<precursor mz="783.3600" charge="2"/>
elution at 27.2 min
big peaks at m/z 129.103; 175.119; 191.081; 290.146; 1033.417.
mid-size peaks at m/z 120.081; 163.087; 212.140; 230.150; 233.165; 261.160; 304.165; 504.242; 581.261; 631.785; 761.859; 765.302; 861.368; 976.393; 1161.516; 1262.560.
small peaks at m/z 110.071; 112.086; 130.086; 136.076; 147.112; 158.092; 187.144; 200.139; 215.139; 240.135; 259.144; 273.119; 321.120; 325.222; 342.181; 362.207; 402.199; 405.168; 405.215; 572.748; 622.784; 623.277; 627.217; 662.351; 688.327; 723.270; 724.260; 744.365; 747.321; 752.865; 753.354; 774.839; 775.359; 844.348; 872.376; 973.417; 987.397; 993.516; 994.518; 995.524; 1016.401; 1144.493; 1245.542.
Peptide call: [+43.0058]-FLTKGDNNEVDDR
Probability correct: 0.99
Elemental formula: C64H100N20O26; Calculated monoisotopic mass: 1564.7118 Da; Precursor mass error: -4.0 ppm; Protein: Signal peptidase complex catalytic subunit SEC11C (SEC11C, Q9BY50); Location: 123-135; Precursor neutral mass: 1564.705 Da
Fragment ions: 175.119 = y1, 290.146 = y2, 405.168 = y3, 504.242 = y4, 747.321 = y6, 861.368 = y7, 976.393 = y8, 1033.417 = y9, 1161.516 = y10, 581.261 = y10^2, 1262.560 = y11, 631.785 = y11^2, 688.327 = y12^2, 191.081 = b1, 304.165 = b2, 405.215 = b3, 158.092 = y1-NH3, 273.119 = y2-NH3, 844.348 = y7-NH3, 1016.401 = y9-NH3, 1144.493 = y10-NH3, 572.748 = y10-NH3^2, 1245.542 = y11-NH3, 622.784 = y11-H2O^2, 163.087 = a1, 187.144 = int LT-CO, 212.140 = int TK-H2O, 215.139 = int LT, 230.150 = int TK, 402.199 = int TKGD, 112.086 = imm. R-NH3, 120.081 = imm. F

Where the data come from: Sampled organism(s): Homo sapiens. Recorded for this sample: material: lung tissue; clinical group: lung squamous cell carcinoma tumor; method: label-free LC-MS/MS, Q Exactive, basic reversed-phase fractionation; fraction: bRPLC fraction 12. The digestion used trypsin. Which fragmentation method? HCD.